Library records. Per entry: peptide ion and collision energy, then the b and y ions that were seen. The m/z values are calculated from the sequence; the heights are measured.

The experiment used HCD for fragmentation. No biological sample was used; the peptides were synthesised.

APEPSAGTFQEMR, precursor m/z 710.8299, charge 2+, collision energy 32
169.0972 310 b2
175.1190 40 y1
298.1397 212 b3
306.1594 95 y2
395.1925 12 b4
406.1920 4 y6^2
435.2020 37 y3
482.2245 16 b5
513.7373 8 y9^2
553.2617 89 b6
562.2637 570 y10^2
563.2606 57 y4
626.7850 12 y11^2
675.3113 69 y12^2
710.3290 96 y5
711.3308 86 b8
811.3767 68 y6
858.3992 5 b9
868.3982 283 y7
939.4353 192 y8
1026.4673 244 y9
1115.5004 7 b11
1123.5200 999 y10
1252.5626 209 y11
1349.6155 14 y12

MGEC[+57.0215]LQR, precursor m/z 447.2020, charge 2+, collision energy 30
175.1190 95 y1
189.0692 135 b2
288.6497 20 y4^2
303.1775 101 y2
318.1118 52 b3
381.6818 8 y6^2
416.2616 113 y3
478.1425 12 b4
576.2922 300 y4
591.2265 5 b5
705.3348 207 y5
762.3563 999 y6

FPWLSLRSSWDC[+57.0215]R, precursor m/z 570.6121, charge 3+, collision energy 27
175.1190 58 y1
245.1284 127 b2
335.1496 251 y2
431.2078 34 b3
540.2562 39 y8^2
583.7722 256 y9^2
640.3142 471 y10^2
688.3433 72 b11^2
733.3539 999 y11^2
781.8802 288 y12^2

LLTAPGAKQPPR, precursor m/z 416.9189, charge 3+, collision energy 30
175.1190 76 y1
227.1754 83 b2
272.1717 15 y2
369.2245 95 y3
425.7483 999 y8^2
461.2669 139 y9^2
497.2831 57 y4
511.7907 443 y10^2
568.3328 232 y11^2
625.3780 19 y5
753.4366 38 y7
850.4894 114 y8

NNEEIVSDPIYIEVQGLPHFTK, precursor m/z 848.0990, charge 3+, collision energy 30
147.1128 163 y1
229.0931 673 b2
248.1605 100 y2
358.1357 450 b3
395.2289 135 y3
487.1783 468 b4
513.7902 29 y9^2
532.2878 58 y4
600.2624 171 b5
629.3406 999 y5
699.3308 62 b6
716.3852 60 y12^2
742.4246 84 y6
786.3629 40 b7
799.4461 453 y7
821.4536 340 y14^2
878.9670 69 y15^2
922.4831 137 y16^2
927.5047 211 y8
972.0173 191 y17^2
1026.5731 247 y9
1028.5593 90 y18^2
1111.5266 47 b10
1155.6157 414 y10
1157.6019 92 y20^2
1268.6997 286 y11
1274.5900 37 b11
1431.7631 272 y12
1544.8472 35 y13
1641.8999 91 y14

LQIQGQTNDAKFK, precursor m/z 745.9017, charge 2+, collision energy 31
147.1128 40 y1
242.1499 999 b2
294.1812 123 y2
355.2340 146 b3
422.2762 52 y3
483.2926 44 b4
493.3133 108 y4
504.7591 10 y9^2
568.7884 64 y10^2
625.3304 225 y11^2
668.3726 10 b6
689.3597 75 y12^2
722.3832 53 y6
823.4308 143 y7
951.4894 53 y8
1008.5109 510 y9
1136.5695 308 y10
1249.6536 387 y11

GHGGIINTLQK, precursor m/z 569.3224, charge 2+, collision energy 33
147.1128 229 y1
195.0876 999 b2
252.1091 172 b3
275.1714 216 y2
309.1306 85 b4
375.6983 66 b8^2
388.2554 86 y3
422.2146 143 b5
472.2822 21 y9^2
489.3031 83 y4
535.2987 93 b6
540.8116 156 y10^2
603.3461 111 y5
649.3416 75 b7
716.4301 93 y6
750.3893 135 b8
829.5142 29 y7
863.4734 101 b9
886.5356 100 y8
943.5571 544 y9
991.5320 44 b10

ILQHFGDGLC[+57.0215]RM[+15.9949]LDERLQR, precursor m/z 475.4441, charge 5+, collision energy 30
175.1190 44 y1
227.1754 27 b2
286.6850 61 y4^2
303.1775 7 y2
351.2063 999 y5^2
416.2616 17 y3
521.6012 98 y12^3
559.9435 7 y13^3
578.9506 92 y14^3
627.9734 185 y15^3
653.3172 35 b16^3
673.6597 179 y16^3
868.4312 15 b8

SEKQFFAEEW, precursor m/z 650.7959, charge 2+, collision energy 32
205.0972 999 y1
217.0819 102 b2
334.1397 115 y2
345.1768 106 b3
419.7083 20 b7^2
463.1823 27 y3
473.2354 235 b4
484.2296 17 b8^2
534.2195 14 y4
620.3038 182 b5
767.3723 156 b6
838.4094 135 b7
967.4520 106 b8
1084.5098 53 y8

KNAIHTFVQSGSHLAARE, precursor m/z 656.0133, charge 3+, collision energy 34
148.0604 451 y1
243.1452 135 b2
282.6663 144 b5^2
304.1616 142 y2
314.1823 127 b3
333.1901 235 b6^2
348.6930 354 y6^2
375.1987 239 y3
392.2090 100 y7^2
406.7243 160 b7^2
420.7198 114 y8^2
427.2664 205 b4
446.2358 999 y4
456.2585 112 b8^2
464.2358 179 y9^2
528.2651 137 y10^2
559.3198 828 y5
564.3253 199 b5
577.7993 88 y11^2
651.3335 182 y12^2
665.3729 67 b6
696.3787 386 y6
701.8573 160 y13^2
770.3868 255 y14^2
783.4108 215 y7
812.4413 149 b7
826.9288 59 y15^2
840.4323 438 y8
927.4643 697 y9
1055.5228 612 y10
1154.5913 206 y11
1270.6538 63 b12
1301.6597 155 y12
1402.7074 80 y13

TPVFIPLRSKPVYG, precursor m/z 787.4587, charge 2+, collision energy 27
199.1077 151 b2
239.1026 82 y2
298.1761 303 b3
435.2238 268 y4
445.2445 478 b4
508.7980 50 y9^2
558.3286 328 b5
563.3188 15 y5
565.3400 42 y10^2
570.3504 42 b10^2
618.8768 41 b11^2
638.8743 78 y11^2
668.4110 241 b12^2
688.4084 130 y12^2
736.9348 237 y13^2
749.9427 151 b13^2
806.4519 17 y7
919.5359 18 y8
924.5665 16 b8
1011.5986 11 b9
1016.5887 999 y9
1129.6729 247 y10
1139.6935 309 b10
1276.7412 268 y11
1335.8147 27 b12
1375.8097 102 y12